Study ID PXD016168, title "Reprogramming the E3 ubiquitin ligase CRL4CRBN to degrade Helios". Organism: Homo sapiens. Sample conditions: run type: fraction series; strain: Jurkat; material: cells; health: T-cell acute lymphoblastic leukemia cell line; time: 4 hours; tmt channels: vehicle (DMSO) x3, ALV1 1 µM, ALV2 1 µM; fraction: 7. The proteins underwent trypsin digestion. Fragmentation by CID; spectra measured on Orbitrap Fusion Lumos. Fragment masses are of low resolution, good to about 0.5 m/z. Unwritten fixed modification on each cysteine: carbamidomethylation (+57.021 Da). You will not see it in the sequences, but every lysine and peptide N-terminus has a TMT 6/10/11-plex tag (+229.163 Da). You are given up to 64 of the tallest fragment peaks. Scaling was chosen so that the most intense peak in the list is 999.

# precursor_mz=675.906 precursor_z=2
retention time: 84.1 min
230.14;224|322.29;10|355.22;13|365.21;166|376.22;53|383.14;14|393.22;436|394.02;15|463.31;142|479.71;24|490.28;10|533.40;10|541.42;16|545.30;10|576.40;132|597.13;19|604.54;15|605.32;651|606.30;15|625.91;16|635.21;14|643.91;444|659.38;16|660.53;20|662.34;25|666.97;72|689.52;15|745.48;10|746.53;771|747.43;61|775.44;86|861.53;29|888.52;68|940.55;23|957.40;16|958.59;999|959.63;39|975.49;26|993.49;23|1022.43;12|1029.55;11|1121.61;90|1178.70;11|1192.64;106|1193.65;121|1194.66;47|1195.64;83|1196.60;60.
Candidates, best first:
- YPDGIISK (confident)
Modified residues: only the fixed ones | Elemental formula: C57[13C]8H105N11[15N]2O17 | Theoretical neutral mass: 1349.7960 Da | Bond coverage: 7 of 7 | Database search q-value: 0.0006 | Protein match: N(6)-adenosine-methyltransferase catalytic subunit METTL3 (METTL3, Q86U44) | Residues: 569-576 | Protein's organism: Homo sapiens | Order not fixed by the main ion series: none
Matched peaks:
230.14;224 unknown|322.29;10 unknown|355.22;13 unknown|365.21;166 a1|376.22;53 y1|383.14;14 unknown|393.22;436 b1|394.02;15 b1 13C|463.31;142 y2|479.71;24 y7^2|490.28;10 unknown|533.40;10 unknown|541.42;16 unknown|545.30;10 unknown|576.40;132 y3|597.13;19 unknown|604.54;15 unknown|605.32;651 b3|606.30;15 b3 13C|625.91;16 unknown|635.21;14 unknown|643.91;444 unknown|659.38;16 unknown|660.53;20 unknown|662.34;25 b4|666.97;72 precursor-H2O^2|689.52;15 unknown|745.48;10 unknown|746.53;771 y5|747.43;61 unknown|775.44;86 b5|861.53;29 y6|888.52;68 b6|940.55;23 y7-H2O|957.40;16 unknown|958.59;999 y7|959.63;39 y7 13C|975.49;26 b7|993.49;23 unknown|1022.43;12 unknown|1029.55;11 unknown|1121.61;90 unknown|1178.70;11 unknown|1192.64;106 unknown|1193.65;121 unknown|1194.66;47 unknown|1195.64;83 unknown|1196.60;60 unknown.